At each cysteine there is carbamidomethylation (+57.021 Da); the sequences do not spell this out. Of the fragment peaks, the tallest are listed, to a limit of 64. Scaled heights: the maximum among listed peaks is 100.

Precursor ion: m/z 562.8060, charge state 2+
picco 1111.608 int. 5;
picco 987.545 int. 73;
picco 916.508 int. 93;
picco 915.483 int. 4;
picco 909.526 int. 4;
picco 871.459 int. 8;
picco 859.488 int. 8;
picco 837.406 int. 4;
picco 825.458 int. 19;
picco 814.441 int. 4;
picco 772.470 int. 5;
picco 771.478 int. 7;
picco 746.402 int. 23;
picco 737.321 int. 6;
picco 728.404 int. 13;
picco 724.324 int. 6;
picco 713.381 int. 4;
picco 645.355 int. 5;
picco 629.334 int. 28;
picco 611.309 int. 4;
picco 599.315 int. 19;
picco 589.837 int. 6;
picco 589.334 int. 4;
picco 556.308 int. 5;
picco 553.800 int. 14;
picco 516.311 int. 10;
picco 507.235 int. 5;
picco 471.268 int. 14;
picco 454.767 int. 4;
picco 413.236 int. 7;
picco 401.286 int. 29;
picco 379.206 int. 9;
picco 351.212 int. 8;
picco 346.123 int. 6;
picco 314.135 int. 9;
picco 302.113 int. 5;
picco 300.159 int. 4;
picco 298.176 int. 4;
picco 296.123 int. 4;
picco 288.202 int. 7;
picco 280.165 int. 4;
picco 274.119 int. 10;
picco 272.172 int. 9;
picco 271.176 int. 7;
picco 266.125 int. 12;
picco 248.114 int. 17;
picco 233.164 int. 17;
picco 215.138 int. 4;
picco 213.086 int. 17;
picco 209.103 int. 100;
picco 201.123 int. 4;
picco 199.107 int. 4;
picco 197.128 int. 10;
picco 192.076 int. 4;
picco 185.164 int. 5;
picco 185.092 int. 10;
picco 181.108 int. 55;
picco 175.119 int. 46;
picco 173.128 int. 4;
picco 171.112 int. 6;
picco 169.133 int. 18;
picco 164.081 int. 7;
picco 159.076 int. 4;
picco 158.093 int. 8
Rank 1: HAGITEDLLR, confident, 99%
Molecular formula: C48H81N15O16
Calculated monoisotopic mass: 1123.5986 Da
Share of listed intensity explained: 64%
Cleavages seen: 9 of 9
Order not fixed by the main ion series: none
Annotated peaks:
  175.119 y1
  288.202 y2
  401.286 y3
  516.311 y4
  645.355 y5
  746.402 y6
  859.488 y7
  916.508 y8
  987.545 y9
  209.103 b2
  266.125 b3
  379.206 b4
  724.324 b7
  837.406 b8
  158.093 y1-NH3
  271.176 y2-NH3
  248.114 b3-H2O
  181.108 a2
  351.212 a4
  553.800 p-H2O++
  171.112 GI internal
  197.128 IT-H2O internal
  215.138 IT internal
  346.123 TED internal

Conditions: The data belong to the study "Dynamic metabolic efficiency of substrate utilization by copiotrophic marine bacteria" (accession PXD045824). Organisms in this study: Alteromonas macleodii and Ruegeria pomeroyi DSS-3. The sample: strain: DSS-3; material: cells; medium: acetate. Protease for the digest: trypsin. Instrument for these spectra: Orbitrap Fusion.